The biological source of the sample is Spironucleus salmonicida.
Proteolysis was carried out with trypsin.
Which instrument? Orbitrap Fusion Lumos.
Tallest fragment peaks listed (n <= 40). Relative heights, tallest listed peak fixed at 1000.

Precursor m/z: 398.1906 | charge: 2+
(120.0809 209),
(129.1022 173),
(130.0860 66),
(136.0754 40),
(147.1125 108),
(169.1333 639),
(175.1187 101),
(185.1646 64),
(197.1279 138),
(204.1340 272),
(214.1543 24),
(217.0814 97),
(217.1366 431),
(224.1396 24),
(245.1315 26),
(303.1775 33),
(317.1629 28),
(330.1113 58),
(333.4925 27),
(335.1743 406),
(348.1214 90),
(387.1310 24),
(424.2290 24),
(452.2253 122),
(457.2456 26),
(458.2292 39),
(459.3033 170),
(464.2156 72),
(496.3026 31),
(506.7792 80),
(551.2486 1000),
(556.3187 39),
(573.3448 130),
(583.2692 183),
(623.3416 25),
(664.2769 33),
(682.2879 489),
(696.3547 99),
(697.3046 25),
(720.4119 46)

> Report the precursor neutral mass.
Applying (m/z − 1.00728) × 2 yields 794.367 Da.

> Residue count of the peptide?
7 amino acid residues.

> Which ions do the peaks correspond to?
147.1125 (y1); 204.1340 (y2); 335.1743 (y3); 464.2156 (y4); 551.2486 (y5); 682.2879 (y6); 245.1315 (b2); 129.1022 (y1-H2O); 130.0860 (y1-NH3); 317.1629 (y3-H2O); 664.2769 (y6-H2O); 217.1366 (a2); 217.0814 (internal SE); 330.1113 (internal MSE-H2O); 348.1214 (internal MSE)

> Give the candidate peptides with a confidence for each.
LMSEMGK
Certainty: 99%